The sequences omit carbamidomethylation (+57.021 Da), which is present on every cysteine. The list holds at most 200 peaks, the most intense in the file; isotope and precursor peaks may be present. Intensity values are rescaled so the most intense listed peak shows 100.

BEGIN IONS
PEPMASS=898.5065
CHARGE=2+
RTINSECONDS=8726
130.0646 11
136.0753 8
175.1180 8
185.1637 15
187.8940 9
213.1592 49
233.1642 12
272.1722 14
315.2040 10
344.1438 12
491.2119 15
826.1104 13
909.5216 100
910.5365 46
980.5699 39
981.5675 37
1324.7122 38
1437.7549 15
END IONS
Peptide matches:
  LVFLDDLAPWIQIPR | 0.90
Modified residues: none
Elemental formula: C87H134N20O21
Precursor mass error: -2.7 ppm
Backbone bonds with an ion: 5 of 14
Residues whose order the peaks leave open: L1-V2, F3-L7, P9-I13
Peak annotations: {"909.5216": "y7", "213.1592": "b2", "980.5699": "y8", "981.5675": "y8 iso1", "185.1637": "a2", "491.2119": "internal FLDD", "272.1722": "y2", "344.1438": "internal LDD", "175.1180": "y1"}

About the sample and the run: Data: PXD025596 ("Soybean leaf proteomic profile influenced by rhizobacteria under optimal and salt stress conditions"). The sample comes from Glycine max. Sample conditions: material: leaf; setting: growth chamber, vermiculite; time: 28 days after planting. The digesting enzyme was trypsin. Note that the instrument was Q Exactive HF.